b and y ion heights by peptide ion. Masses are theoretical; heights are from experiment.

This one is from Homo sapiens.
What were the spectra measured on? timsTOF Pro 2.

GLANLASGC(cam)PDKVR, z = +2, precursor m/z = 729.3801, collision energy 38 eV
(356.193 999) (b4)
(402.282 584) (y3)
(469.277 471) (b5)
(540.314 396) (b6)
(614.362 471) (y5)
(684.367 698) (b8)
(831.414 434) (y7)
(918.446 999) (y8)
(989.483 452) (y9)
(1216.610 226) (y11)

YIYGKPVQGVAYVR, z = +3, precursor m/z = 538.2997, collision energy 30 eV
(396.722 333) (y7^2)
(437.251 575) (y3)
(494.782 919) (y9^2)
(508.288 323) (y4)
(587.341 343) (y11^2)
(607.356 101) (y5)
(625.334 363) (b5)
(664.378 999) (y6)
(668.872 343) (y12^2)
(670.356 454) (b12^2)
(792.436 222) (y7)
(891.505 363) (y8)
(988.557 626) (y9)

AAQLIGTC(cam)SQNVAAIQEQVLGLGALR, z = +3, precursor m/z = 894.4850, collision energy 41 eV
(271.140 284) (b3)
(384.224 999) (b4)
(416.262 596) (y4)
(497.308 128) (b5)
(529.346 807) (y5)
(554.330 696) (b6)
(586.367 825) (y6)
(699.451 202) (y7)
(798.520 376) (y8)
(826.478 92) (y16^2)
(926.578 797) (y9)
(1014.039 92) (y19^2)
(1055.621 248) (y10)
(1144.542 110) (b11)
(1183.679 467) (y11)
(1243.610 257) (b12)
(1314.647 284) (b13)
(1385.684 92) (b14)

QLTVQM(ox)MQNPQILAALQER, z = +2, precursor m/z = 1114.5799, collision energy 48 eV
(304.162 453) (y2)
(343.198 490) (b3)
(432.220 999) (y3)
(442.266 435) (b4)
(545.304 647) (y4)
(570.325 194) (b5)
(616.341 777) (y5)
(687.378 546) (y6)
(717.360 481) (b6)
(800.462 416) (y7)
(848.400 92) (b7)
(913.547 592) (y8)
(976.459 379) (b8)
(1041.605 574) (y9)
(1090.502 240) (b9)
(1138.658 111) (y10)
(1187.555 213) (b10)
(1252.701 111) (y11)
(1380.759 481) (y12)
(1428.697 231) (b12)
(1541.781 185) (b13)
(1612.819 92) (b14)
(1683.856 102) (b15)

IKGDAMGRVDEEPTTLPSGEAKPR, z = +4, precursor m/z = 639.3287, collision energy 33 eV
(372.704 253) (y7^2)
(421.230 999) (y8^2)
(471.304 278) (y4)
(522.269 195) (b10^2)
(586.790 398) (b11^2)
(600.346 182) (y5)
(651.311 166) (b12^2)
(657.368 95) (y6)
(744.400 41) (y7)
(800.885 174) (b15^2)
(841.453 311) (y8)
(857.427 83) (b16^2)
(954.537 112) (y9)
(1043.530 70) (b10)
(1156.632 100) (y11)
(1301.615 87) (b12)

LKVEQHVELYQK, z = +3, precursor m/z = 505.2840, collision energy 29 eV
(242.186 999) (b2)
(275.171 613) (y2)
(341.255 545) (b3)
(417.745 795) (b7^2)
(438.235 148) (y3)
(458.748 238) (y7^2)
(482.267 681) (b8^2)
(551.319 522) (y4)
(598.356 114) (b5)
(680.361 420) (y5)
(700.880 431) (y11^2)
(735.415 125) (b6)
(779.430 238) (y6)
(916.489 114) (y7)
(963.526 431) (b8)
(1173.590 114) (y9)

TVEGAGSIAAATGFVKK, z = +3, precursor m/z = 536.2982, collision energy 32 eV
(521.345 911) (y4)
(578.366 193) (y5)
(679.414 175) (y6)
(750.451 999) (y7)
(821.488 579) (y8)
(892.525 175) (y9)

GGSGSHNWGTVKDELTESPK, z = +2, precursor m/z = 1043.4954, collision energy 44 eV
(244.166 686) (y2)
(331.198 403) (y3)
(483.195 149) (b6)
(597.238 701) (b7)
(674.372 313) (y6)
(783.317 552) (b8)
(803.415 999) (y7)
(840.338 328) (b9)
(1046.536 179) (y9)
(1168.549 164) (b12)
(1303.674 656) (y12)
(1603.796 343) (y14)